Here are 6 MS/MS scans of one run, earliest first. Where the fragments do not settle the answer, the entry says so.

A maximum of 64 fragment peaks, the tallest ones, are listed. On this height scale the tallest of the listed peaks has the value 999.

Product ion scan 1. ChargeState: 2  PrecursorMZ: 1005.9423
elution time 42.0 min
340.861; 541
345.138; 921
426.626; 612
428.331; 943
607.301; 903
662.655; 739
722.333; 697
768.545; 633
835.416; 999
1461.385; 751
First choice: ESQESADQSDVIDSQASSK (confidence 60%)
Measured neutral mass: 2009.870 Da
Assigned peaks:
340.861; 541 [?]
345.138; 921 [b3]
426.626; 612 [?]
428.331; 943 [?]
607.301; 903 [y6]
662.655; 739 [?]
722.333; 697 [y7]
768.545; 633 [?]
835.416; 999 [y8]
1461.385; 751 [?]

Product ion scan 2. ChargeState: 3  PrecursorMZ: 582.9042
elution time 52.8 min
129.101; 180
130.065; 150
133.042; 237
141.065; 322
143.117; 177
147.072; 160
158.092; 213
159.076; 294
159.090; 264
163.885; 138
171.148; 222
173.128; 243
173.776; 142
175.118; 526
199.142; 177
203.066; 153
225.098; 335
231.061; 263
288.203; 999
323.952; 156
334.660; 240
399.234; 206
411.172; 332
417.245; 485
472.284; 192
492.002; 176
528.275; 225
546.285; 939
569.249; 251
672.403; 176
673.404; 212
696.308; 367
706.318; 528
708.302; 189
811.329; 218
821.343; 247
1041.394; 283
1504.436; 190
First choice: GESHWVDDDC(cam)EEIR (confidence 99%)
Formula: C71H103N21O29S; Precursor error: -2.5 ppm; Share of listed intensity explained: 66%; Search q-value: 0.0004; Measured neutral mass: 1745.691 Da; Order not shown by the fragments: G1-V6
Assigned peaks:
129.101; 180 [?]
130.065; 150 [?]
133.042; 237 [imm. C(cam)]
141.065; 322 [?]
143.117; 177 [?]
147.072; 160 [?]
158.092; 213 [y1-NH3]
159.076; 294 [a2]
159.090; 264 [imm. W]
163.885; 138 [?]
171.148; 222 [?]
173.128; 243 [?]
173.776; 142 [?]
175.118; 526 [y1]
199.142; 177 [?]
203.066; 153 [int. DD-CO]
225.098; 335 [int. SH]
231.061; 263 [int. DD]
288.203; 999 [y2]
323.952; 156 [?]
334.660; 240 [?]
399.234; 206 [y3-H2O]
411.172; 332 [y6++]
417.245; 485 [y3]
472.284; 192 [?]
492.002; 176 [?]
528.275; 225 [y4-H2O]
546.285; 939 [y4]
569.249; 251 [?]
672.403; 176 [?]
673.404; 212 [?]
696.308; 367 [b6]
706.318; 528 [y5]
708.302; 189 [?]
811.329; 218 [b7]
821.343; 247 [y6]
1041.394; 283 [b9]
1504.436; 190 [?]

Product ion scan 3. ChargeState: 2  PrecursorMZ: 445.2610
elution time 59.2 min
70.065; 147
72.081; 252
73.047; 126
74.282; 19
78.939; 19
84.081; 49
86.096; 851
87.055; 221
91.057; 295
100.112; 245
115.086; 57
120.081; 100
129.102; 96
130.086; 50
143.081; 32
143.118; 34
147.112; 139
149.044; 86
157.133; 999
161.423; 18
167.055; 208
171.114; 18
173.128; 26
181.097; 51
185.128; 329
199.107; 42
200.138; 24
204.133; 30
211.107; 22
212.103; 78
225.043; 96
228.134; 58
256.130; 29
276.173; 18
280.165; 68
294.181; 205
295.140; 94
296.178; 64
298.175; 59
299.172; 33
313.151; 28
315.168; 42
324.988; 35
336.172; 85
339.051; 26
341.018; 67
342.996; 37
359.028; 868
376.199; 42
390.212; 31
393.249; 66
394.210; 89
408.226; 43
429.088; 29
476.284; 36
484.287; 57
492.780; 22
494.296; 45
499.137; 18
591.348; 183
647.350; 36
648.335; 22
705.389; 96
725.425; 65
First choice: ALNPTVFK (confidence 99%)
Formula: C42H68N10O11; Precursor error: +0.6 ppm; Share of listed intensity explained: 60%; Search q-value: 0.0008; Measured neutral mass: 888.507 Da; Order not shown by the fragments: A1-L2
Assigned peaks:
70.065; 147 [imm. P]
72.081; 252 [imm. V]
73.047; 126 [?]
74.282; 19 [?]
78.939; 19 [?]
84.081; 49 [imm. K-NH3]
86.096; 851 [imm. L/I]
87.055; 221 [imm. N]
91.057; 295 [?]
100.112; 245 [?]
115.086; 57 [?]
120.081; 100 [imm. F]
129.102; 96 [y1-H2O]
130.086; 50 [y1-NH3]
143.081; 32 [?]
143.118; 34 [?]
147.112; 139 [y1]
149.044; 86 [?]
157.133; 999 [a2]
161.423; 18 [?]
167.055; 208 [?]
171.114; 18 [int. PT-CO]
173.128; 26 [?]
181.097; 51 [int. PT-H2O]
185.128; 329 [b2]
199.107; 42 [int. PT]
200.138; 24 [int. LN-CO]
204.133; 30 [?]
211.107; 22 [?]
212.103; 78 [int. NP]
225.043; 96 [?]
228.134; 58 [int. LN]
256.130; 29 [?]
276.173; 18 [?]
280.165; 68 [int. PTV-H2O]
294.181; 205 [y2]
295.140; 94 [int. NPT-H2O]
296.178; 64 [y5++]
298.175; 59 [int. PTV]
299.172; 33 [b3]
313.151; 28 [int. NPT]
315.168; 42 [?]
324.988; 35 [?]
336.172; 85 [?]
339.051; 26 [?]
341.018; 67 [?]
342.996; 37 [?]
359.028; 868 [?]
376.199; 42 [?]
390.212; 31 [?]
393.249; 66 [y3]
394.210; 89 [?]
408.226; 43 [?]
429.088; 29 [?]
476.284; 36 [y4-H2O]
484.287; 57 [?]
492.780; 22 [?]
494.296; 45 [y4]
499.137; 18 [?]
591.348; 183 [y5]
647.350; 36 [?]
648.335; 22 [?]
705.389; 96 [y6]
725.425; 65 [?]

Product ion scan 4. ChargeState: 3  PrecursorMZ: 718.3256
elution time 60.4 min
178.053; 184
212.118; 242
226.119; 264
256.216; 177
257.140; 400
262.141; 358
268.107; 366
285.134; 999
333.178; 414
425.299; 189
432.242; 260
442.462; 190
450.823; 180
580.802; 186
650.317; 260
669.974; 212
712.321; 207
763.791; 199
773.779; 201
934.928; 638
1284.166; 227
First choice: FHTVRDEEC(cam)SELSMVADK (confidence 90%)
Formula: C89H141N25O33S2; Precursor error: -0.7 ppm; Share of listed intensity explained: 56%; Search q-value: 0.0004; Measured neutral mass: 2151.955 Da; Order not shown by the fragments: F1-H2, T3-L12, S13-M14, D17-K18
Assigned peaks:
178.053; 184 [?]
212.118; 242 [?]
226.119; 264 [?]
256.216; 177 [?]
257.140; 400 [a2]
262.141; 358 [y2]
268.107; 366 [?]
285.134; 999 [b2]
333.178; 414 [y3]
425.299; 189 [?]
432.242; 260 [y4]
442.462; 190 [?]
450.823; 180 [?]
580.802; 186 [?]
650.317; 260 [y6]
669.974; 212 [?]
712.321; 207 [prec-H2O+++]
763.791; 199 [?]
773.779; 201 [?]
934.928; 638 [y16++]
1284.166; 227 [?]

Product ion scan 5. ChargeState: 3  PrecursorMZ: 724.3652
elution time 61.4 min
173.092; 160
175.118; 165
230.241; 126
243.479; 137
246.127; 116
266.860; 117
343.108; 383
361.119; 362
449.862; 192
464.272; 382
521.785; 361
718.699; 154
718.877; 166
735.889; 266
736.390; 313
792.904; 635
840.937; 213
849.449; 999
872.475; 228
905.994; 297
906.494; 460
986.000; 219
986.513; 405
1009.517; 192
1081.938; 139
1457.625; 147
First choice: EAC(cam)IINANKDDRPEGLSLR (confidence 90%)
Formula: C89H151N29O32S; Precursor error: -2.9 ppm; Share of listed intensity explained: 73%; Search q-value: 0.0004; Measured neutral mass: 2170.074 Da; Order not shown by the fragments: E1-A2, A7-D10, R12-L18
Assigned peaks:
173.092; 160 [a2]
175.118; 165 [y1]
230.241; 126 [?]
243.479; 137 [?]
246.127; 116 [?]
266.860; 117 [?]
343.108; 383 [b3-H2O]
361.119; 362 [b3]
449.862; 192 [?]
464.272; 382 [y8++]
521.785; 361 [y9++]
718.699; 154 [prec-NH3+++]
718.877; 166 [?]
735.889; 266 [y13++]
736.390; 313 [y13++ iso1]
792.904; 635 [y14++]
840.937; 213 [y15-NH3++]
849.449; 999 [y15++]
872.475; 228 [?]
905.994; 297 [y16++]
906.494; 460 [y16++ iso1]
986.000; 219 [y17++]
986.513; 405 [?]
1009.517; 192 [?]
1081.938; 139 [?]
1457.625; 147 [?]

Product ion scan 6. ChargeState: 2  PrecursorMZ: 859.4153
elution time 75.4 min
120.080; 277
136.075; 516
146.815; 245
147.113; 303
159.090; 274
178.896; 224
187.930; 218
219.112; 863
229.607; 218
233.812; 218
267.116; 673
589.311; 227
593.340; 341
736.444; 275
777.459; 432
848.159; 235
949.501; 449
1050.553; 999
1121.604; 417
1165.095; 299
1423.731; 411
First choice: YMSGGTATGDAIAFTVR (confidence 90%)
Formula: C74H116N20O25S; Precursor error: +1.1 ppm; Share of listed intensity explained: 66%; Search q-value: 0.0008; Measured neutral mass: 1716.816 Da; Order not shown by the fragments: Y1-M2, S3-T6, G9-D10, A11-I12, A13-R17
Assigned peaks:
120.080; 277 [imm. F]
136.075; 516 [imm. Y]
146.815; 245 [?]
147.113; 303 [?]
159.090; 274 [?]
178.896; 224 [?]
187.930; 218 [?]
219.112; 863 [int. AF]
229.607; 218 [?]
233.812; 218 [?]
267.116; 673 [a2]
589.311; 227 [?]
593.340; 341 [y5]
736.444; 275 [?]
777.459; 432 [y7]
848.159; 235 [?]
949.501; 449 [y9]
1050.553; 999 [y10]
1121.604; 417 [y11]
1165.095; 299 [?]
1423.731; 411 [y15]

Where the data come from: Organism(s): Mus musculus. Inner ear fluid proteins separated by in-gel digestion, then LC-MS/MS on a Q Exactive. Sample details: strain: C57BL/6J. Protease for the digest: trypsin. Mass spectrometer: Q Exactive.